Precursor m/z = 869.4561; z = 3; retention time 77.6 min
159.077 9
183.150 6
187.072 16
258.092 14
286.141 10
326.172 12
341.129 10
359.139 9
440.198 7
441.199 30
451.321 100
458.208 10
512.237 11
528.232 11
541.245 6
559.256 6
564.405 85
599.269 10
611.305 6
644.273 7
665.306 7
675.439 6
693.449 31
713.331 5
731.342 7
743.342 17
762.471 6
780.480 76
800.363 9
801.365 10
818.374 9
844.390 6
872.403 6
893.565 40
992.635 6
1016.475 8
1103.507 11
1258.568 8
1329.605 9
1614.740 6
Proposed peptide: GEVPC(cam)TVTTASPLDDAVLSELK(tmtpro)
Chance of being right: 0.99
Chemical formula: C106[13C]7H189N25[15N]2O40S; Theoretical neutral mass: 2605.3481 Da; Matched intensity: 83%; Bonds covered: 13 of 21; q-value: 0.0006; Protein: ATP synthase peripheral stalk subunit OSCP, mitochondrial (Atp5po, Q9DB20); Residues: 137-158; Species: Mus musculus; Observed mass: 2605.346 Da
Assignments: 451.321 -> y1, 564.405 -> y2, 693.449 -> y3, 780.480 -> y4, 893.565 -> y5, 992.635 -> y6, 187.072 -> b2, 286.141 -> b3, 644.273 -> b6, 743.342 -> b7, 844.390 -> b8, 1016.475 -> b10, 1103.507 -> b11, 1614.740 -> b16, 675.439 -> y3-H2O, 762.471 -> y4-H2O, 159.077 -> a2, 258.092 -> internal PC(cam), 326.172 -> internal EVP, 341.129 -> internal PC(cam)T-H2O, 359.139 -> internal PC(cam)T, 441.199 -> internal PLDD, 458.208 -> internal VPC(cam)T, 512.237 -> internal PLDDA, 559.256 -> internal PC(cam)TVT, 611.305 -> internal PLDDAV

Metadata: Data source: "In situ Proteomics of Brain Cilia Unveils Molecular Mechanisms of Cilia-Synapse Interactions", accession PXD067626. organism=Mus musculus. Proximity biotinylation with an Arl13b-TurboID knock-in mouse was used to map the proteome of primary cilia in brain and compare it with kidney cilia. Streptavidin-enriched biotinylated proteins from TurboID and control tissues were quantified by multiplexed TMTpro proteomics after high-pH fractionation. Conditions of this sample: extract: streptavidin-enriched biotinylated proteins; fraction: fraction 4. Proteins were cut into peptides with trypsin. Note that fragmentation was by HCD.